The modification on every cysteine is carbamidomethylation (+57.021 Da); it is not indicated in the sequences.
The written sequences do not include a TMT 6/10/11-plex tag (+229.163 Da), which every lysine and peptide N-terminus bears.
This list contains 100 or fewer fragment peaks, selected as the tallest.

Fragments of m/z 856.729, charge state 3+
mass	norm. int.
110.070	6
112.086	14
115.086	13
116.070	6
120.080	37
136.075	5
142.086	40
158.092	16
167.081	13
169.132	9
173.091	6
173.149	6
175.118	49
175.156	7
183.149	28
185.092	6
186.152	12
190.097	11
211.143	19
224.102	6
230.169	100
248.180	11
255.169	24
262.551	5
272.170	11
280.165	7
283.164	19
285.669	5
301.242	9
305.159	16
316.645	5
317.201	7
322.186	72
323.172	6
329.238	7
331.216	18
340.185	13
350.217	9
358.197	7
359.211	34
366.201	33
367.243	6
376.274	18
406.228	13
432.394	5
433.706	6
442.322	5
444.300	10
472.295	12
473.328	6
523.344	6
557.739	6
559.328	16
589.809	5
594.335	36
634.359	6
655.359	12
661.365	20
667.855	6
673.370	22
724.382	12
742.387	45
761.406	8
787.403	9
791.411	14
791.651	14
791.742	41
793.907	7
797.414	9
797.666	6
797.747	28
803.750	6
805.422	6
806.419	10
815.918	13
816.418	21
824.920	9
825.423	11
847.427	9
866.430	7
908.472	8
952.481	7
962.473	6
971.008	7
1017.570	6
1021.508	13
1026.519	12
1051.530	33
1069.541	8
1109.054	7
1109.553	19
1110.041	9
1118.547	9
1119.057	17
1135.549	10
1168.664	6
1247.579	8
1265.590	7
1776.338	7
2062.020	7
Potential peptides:
* ELSNS(+79.97)PLRENS(+79.97)FGSPLEFR, fairly high, 90%
* ELSNS(+79.97)PLRENSFGS(+79.97)PLEFR, very low, 10%
Formula: C103[13C]4H169N28[15N]O40P2; Intensity explained: 41%; Backbone bonds with an ion: 9 of 18; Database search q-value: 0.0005; Protein: Serine/arginine repetitive matrix protein 2 (SRRM2, Q9UQ35); Position in protein: 1316-1334; Species: Homo sapiens; Observed mass: 2567.165 Da
Fragment matches (first sequence):
112.086  imm. R-NH3
120.080  imm. F
158.092  y1-NH3
175.118  y1
230.169  cleaved tag
305.159  y2-NH3
322.186  y2
331.216  a1
340.185  int PLE
359.211  b1
367.243  int PLR
444.300  a2
472.295  b2
559.328  b3
655.359  b4-H2O
661.365  y5
673.370  b4
742.387  b5-H3PO4
787.403  y7-H2O
805.422  y7
815.918  y14-H3PO4++
816.418  y14-H3PO4++ M+1
952.481  y8
1021.508  y9-H3PO4
1135.549  y10-H3PO4

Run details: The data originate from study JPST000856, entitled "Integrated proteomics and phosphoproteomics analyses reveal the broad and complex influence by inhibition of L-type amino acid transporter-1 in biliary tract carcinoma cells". Sample organism: Homo sapiens. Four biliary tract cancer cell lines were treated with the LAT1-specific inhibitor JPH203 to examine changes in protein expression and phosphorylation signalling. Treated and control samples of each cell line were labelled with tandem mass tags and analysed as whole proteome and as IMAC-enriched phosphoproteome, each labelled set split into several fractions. Sample details: strain: HuCCT1; material: biliary tract cancer cells; extract: IMAC phosphopeptide enrichment. Digestion of the proteins employed trypsin. Run on Q Exactive.